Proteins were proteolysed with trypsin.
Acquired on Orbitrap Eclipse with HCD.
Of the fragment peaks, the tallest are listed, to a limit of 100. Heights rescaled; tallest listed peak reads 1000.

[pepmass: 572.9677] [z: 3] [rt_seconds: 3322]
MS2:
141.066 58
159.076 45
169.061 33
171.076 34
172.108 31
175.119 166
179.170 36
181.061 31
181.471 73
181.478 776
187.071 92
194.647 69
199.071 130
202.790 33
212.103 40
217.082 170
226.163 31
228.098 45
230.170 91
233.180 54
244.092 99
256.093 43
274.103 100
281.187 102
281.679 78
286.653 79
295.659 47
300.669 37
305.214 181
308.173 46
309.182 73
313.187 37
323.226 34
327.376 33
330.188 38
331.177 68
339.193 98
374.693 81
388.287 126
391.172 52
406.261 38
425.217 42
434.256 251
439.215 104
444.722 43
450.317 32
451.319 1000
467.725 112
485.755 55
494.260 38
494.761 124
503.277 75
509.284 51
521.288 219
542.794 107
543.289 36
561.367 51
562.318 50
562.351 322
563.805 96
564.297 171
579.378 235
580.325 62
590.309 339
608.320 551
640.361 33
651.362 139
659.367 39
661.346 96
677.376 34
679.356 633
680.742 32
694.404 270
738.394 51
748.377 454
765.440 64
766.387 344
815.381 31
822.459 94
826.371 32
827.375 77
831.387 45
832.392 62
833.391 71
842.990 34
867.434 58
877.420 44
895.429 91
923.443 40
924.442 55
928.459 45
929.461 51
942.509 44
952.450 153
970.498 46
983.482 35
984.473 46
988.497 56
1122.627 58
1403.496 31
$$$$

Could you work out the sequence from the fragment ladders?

Charge 3+ and m/z 572.9677 put the neutral mass of the precursor at 1715.881 Da.

y ions in order from the C-terminus, measured from water plus a proton (19.018):
y1 451.319: +432.301 = K(+304.21)
y2 579.378: +128.059 = Q
y3 694.404: +115.026 = D
y4 765.440: +71.036 = A
y5 822.459: +57.019 = G
MH+ - last y ion: 894.43 = a stretch that the mass alone does not identify

b ladder from the N-terminus, baseline proton = 1.007:
b1 434.256: +433.249 = E with the terminal +304.21
b2 521.288: +87.032 = S
b3 608.320: +87.032 = S
b4 679.356: +71.036 = A
b5 766.387: +87.031 = S
b6 895.429: +129.042 = E
b7 952.450: +57.021 = G

Matched peptide: (+304.21)-ESSASEGADQK(+304.21). Calculated mass: 1715.882 Da.

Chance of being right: 99%
Marked peaks: 451.319 [y1+], 226.163 [y1++], 579.378 [y2+], 694.404 [y3+], 765.440 [y4+], 822.459 [y5+], 434.256 [b1+], 521.288 [b2+], 608.320 [b3+], 679.356 [b4+], 766.387 [b5+], 895.429 [b6+], 952.450 [b7+], 561.367 [y2-H2O+], 562.351 [y2-NH3+], 281.679 [y2-NH3++], 677.376 [y3-NH3+], 339.193 [y3-NH3++], 503.277 [b2-H2O+], 590.309 [b3-H2O+], 661.346 [b4-H2O+], 748.377 [b5-H2O+], 877.420 [b6-H2O+], 406.261 [a1+], 580.325 [a3+], 651.362 [a4+], 738.394 [a5+], 867.434 [a6+], 141.066 [internal-SA-H2O], 159.076 [internal-SA], 169.061 [internal-EG-H2O], 187.071 [internal-EG], 199.071 [internal-SE-H2O], 217.082 [internal-SE], 244.092 [internal-DQ], 256.093 [internal-SEG-H2O], 274.103 [internal-SEG], 305.214 [cleaved tag]